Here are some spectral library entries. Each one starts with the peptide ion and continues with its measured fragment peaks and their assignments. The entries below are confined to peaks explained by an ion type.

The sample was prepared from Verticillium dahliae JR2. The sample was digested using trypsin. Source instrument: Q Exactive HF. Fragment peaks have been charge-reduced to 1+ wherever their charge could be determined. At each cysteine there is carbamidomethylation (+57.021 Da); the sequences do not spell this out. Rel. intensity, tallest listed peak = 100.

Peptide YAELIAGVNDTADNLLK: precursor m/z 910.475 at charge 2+
129.103, 1.7 [y1-18]
136.076, 16.1 [immonium Y]
147.113, 3.4 [y1]
185.128, 1.6 [int. IA]
199.180, 3.6 [int. LI-28]
201.087, 9.8 [int. AE]
207.113, 21.5 [a2]
215.139, 5.2 [int. EL-28]
225.124, 1.8 [int. EL-18]
227.176, 4.5 [int. LI]
235.108, 49.5 [b2]
243.134, 14.5 [int. EL]
260.198, 5.8 [y2]
298.212, 1.8 [int. LIA]
314.171, 24.6 [int. AEL]
336.155, 4.1 [a3]
338.207, 4.0 [int. ELI-18]
341.218, 3.1 [int. NLL]
356.218, 6.3 [int. ELI]
364.151, 83.2 [b3]
449.240, 15.3 [a4]
459.224, 4.2 [b4-18]
477.235, 50.8 [b4]
487.325, 21.7 [y4]
562.326, 7.2 [a5]
590.317, 6.3 [b5]
602.351, 7.4 [y5]
673.386, 6.8 [y6]
774.436, 12.2 [y7]
889.467, 7.3 [y8]
1003.504, 30.3 [y9]
1102.571, 12.1 [y10]
1142.571, 5.4 [y11-17]
1159.596, 65.7 [y11]
1213.604, 7.6 [y12-17]
1230.634, 100.0 [y12]
1343.717, 19.6 [y13]
1456.794, 5.9 [y14]
Confidence: 99%

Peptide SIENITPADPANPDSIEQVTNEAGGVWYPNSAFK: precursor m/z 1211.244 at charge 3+
283.140, 3.6 [int. PAN]
284.125, 4.8 [int. PAD]
294.182, 5.7 [y2]
311.171, 3.3 [int. NIT-18]
329.182, 4.6 [int. NIT]
330.165, 3.4 [b3]
357.178, 5.8 [int. IEN]
370.173, 4.5 [int. PNSA]
385.169, 5.0 [int. TPAD]
444.209, 12.7 [b4]
458.226, 4.0 [int. ENIT]
517.238, 3.9 [int. PNSAF]
539.285, 3.5 [b5-18]
540.268, 9.2 [b5-17]
557.294, 18.4 [b5]
566.255, 13.0 [int. PADPAN]
640.331, 7.2 [b6-18]
641.316, 14.4 [b6-17]
646.328, 3.5 [y6-17]
658.341, 21.4 [b6]
663.347, 100.0 [y6]
670.307, 4.5 [int. PDSIEQ]
826.411, 44.8 [y7]
923.436, 3.9 [b9-18]
941.453, 7.8 [b9]
1012.489, 49.0 [y8]
1109.532, 3.7 [b11]
1111.554, 8.3 [y9]
1168.574, 15.2 [y10]
1223.587, 7.2 [b12]
1225.599, 35.5 [y11]
1296.634, 21.3 [y12]
1425.677, 4.7 [y13]
1435.656, 4.4 [b14]
1539.716, 9.5 [y14]
1640.773, 21.1 [y15]
1996.910, 4.8 [y18]
2691.240, 5.0 [y25]
2974.363, 5.8 [y28]
Confidence: 99%